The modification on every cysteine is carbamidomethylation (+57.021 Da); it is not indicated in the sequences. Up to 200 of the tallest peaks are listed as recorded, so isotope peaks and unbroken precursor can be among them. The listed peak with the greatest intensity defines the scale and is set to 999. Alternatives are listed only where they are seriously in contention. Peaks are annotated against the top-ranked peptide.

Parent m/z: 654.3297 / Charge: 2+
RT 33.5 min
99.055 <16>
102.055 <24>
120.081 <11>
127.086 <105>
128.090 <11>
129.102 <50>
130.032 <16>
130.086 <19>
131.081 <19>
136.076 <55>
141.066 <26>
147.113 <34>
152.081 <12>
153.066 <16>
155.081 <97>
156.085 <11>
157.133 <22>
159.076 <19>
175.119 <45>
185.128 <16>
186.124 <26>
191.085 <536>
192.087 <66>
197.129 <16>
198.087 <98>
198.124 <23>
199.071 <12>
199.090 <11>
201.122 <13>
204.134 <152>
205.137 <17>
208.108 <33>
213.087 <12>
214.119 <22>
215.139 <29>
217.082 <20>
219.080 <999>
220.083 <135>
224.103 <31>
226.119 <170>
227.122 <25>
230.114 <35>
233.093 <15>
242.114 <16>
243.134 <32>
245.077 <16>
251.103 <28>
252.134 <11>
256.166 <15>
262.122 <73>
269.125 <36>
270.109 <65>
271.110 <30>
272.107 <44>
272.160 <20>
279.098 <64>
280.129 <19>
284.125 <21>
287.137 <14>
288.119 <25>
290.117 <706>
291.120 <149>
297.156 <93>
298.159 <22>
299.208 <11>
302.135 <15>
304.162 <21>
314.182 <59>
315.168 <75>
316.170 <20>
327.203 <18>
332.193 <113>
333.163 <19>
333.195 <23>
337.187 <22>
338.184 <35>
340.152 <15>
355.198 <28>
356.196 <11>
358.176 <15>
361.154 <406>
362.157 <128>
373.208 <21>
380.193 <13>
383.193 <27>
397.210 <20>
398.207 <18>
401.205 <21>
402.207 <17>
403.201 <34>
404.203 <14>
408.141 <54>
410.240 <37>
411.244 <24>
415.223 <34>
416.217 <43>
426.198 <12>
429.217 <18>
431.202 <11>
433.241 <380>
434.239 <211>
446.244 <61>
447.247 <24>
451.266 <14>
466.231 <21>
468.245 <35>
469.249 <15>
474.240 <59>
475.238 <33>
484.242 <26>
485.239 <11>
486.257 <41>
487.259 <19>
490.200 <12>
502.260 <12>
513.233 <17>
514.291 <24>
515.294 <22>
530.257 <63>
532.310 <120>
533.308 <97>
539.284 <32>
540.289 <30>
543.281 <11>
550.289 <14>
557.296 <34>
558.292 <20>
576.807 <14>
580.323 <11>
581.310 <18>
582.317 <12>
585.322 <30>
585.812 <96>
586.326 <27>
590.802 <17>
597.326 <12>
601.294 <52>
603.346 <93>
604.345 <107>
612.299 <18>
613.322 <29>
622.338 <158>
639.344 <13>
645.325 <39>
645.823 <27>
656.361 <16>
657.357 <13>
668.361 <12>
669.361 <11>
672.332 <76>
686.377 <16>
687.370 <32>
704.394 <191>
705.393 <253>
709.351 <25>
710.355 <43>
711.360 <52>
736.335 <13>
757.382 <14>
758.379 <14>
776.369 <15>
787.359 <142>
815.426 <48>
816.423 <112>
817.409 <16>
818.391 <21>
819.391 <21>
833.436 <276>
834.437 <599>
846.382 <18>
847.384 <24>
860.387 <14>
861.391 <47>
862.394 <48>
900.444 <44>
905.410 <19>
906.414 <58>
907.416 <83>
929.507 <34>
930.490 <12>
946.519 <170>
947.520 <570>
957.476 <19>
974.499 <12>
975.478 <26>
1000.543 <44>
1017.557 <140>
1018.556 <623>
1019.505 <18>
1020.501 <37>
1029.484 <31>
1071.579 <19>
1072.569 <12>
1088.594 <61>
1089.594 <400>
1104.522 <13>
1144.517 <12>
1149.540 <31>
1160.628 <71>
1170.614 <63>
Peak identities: -
Ranking: unassigned
Precursor neutral mass: 1306.645 Da

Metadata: Source organism: Lathyrus oleraceus. Conditions of this sample: material: chloroplast membrane fraction; extract: sucrose gradient membrane fraction, in-gel tryptic digest. The protease used was trypsin. What were the spectra measured on? Orbitrap Eclipse.